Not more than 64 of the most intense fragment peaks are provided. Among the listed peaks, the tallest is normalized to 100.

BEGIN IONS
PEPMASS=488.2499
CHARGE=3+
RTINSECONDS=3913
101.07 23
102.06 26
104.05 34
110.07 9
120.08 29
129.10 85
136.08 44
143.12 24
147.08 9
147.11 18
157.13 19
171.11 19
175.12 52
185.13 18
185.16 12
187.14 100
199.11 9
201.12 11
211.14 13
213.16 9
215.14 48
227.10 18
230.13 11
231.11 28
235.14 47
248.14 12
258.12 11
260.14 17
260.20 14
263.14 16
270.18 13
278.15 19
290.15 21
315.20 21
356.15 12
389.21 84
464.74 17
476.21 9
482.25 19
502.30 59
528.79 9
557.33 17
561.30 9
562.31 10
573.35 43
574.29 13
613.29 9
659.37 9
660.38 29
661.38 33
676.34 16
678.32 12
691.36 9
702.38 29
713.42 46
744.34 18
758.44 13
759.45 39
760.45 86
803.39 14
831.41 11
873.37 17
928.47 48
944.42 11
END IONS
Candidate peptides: {"QFMKPEEALVDR": "99%"}
Chemical formula: C64H103N17O20S
Calculated monoisotopic mass: 1461.7286 Da
Precursor mass error: -0.5 ppm
Explained intensity: 32%
Cleavages seen: 7 of 11
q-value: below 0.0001
Order not shown by the fragments: Q1-M3, P5-E6, E7-A8
Identified fragments:
a1 101.07
imm E 102.06
imm M 104.05
imm F 120.08
y1 175.12
a2 248.14
b2-H2O 258.12
y2 290.15
internal PEE 356.15
y3 389.21
y8^2 464.74
p-H2O^3 482.25
y4 502.30
y9^2 528.79
y6 702.38
b6-NH3 744.34
y8 928.47
b8-NH3 944.42

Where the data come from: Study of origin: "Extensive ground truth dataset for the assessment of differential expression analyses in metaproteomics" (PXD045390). Protease for the digest: trypsin. Fragmentation was carried out by HCD, with Orbitrap Exploris 480 as the instrument.